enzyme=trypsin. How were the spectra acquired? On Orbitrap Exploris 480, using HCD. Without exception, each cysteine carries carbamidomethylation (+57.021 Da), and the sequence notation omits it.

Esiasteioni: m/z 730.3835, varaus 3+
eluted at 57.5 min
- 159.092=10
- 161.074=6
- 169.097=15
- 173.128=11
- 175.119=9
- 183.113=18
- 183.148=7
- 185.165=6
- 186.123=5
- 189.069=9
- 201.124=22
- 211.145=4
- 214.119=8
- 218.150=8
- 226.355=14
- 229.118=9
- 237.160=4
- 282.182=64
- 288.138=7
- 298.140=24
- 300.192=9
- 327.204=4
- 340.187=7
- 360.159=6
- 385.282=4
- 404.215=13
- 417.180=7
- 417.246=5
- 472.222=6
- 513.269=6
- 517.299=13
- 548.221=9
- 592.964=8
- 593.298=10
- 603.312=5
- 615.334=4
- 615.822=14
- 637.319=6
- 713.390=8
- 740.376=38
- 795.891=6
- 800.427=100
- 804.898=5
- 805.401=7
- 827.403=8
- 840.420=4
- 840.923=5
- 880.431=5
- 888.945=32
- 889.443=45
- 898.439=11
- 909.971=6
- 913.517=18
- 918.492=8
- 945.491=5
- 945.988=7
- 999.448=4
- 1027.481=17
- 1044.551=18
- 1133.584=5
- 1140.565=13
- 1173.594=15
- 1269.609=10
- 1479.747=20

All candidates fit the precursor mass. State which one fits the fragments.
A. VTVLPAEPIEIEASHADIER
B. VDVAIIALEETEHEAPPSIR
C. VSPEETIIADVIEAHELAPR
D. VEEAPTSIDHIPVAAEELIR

Answer: A
Matched b and y ions by option: 16 for A, 1 for B, 1 for C and 3 for D.

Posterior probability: 99%
Labelled peaks: 173.128: a2, 175.119: y1, 183.113: b2-H2O, 201.124: b2, 282.182: b3-H2O, 298.140: internal-PAE, 300.192: b3, 340.187: internal-EPI, 417.246: y3, 603.312: y5, 637.319: internal-PAEPIE, 740.376: y6, 795.891: y14-H2O^2, 804.898: y14^2, 805.401: y14^2+i, 827.403: y7, 840.420: y15^2, 840.923: y15^2+i, 880.431: y8-H2O, 888.945: y16^2, 889.443: y16^2+i, 898.439: y8, 945.491: y17^2, 945.988: y17^2+i, 1027.481: y9, 1140.565: y10, 1269.609: y11, 1479.747: y13